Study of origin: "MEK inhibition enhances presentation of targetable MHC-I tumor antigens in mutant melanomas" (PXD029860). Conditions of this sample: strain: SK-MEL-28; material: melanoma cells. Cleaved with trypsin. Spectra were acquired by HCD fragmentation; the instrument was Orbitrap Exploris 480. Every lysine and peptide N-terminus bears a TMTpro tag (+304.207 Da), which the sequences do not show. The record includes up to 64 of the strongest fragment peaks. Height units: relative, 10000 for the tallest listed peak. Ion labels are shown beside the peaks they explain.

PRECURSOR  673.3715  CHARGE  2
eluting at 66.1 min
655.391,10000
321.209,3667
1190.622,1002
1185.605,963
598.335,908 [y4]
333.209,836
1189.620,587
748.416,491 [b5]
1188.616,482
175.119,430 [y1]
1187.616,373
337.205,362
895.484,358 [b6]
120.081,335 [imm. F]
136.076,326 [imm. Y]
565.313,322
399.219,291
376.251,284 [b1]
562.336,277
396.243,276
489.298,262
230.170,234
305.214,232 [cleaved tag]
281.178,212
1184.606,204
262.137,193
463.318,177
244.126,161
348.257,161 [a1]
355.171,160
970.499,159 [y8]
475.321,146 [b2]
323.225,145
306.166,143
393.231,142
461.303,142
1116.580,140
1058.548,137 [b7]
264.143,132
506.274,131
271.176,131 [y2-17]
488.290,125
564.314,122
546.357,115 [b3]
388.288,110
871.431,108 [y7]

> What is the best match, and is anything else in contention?
AVASDFYLR
Confidence in the match: secure, 99%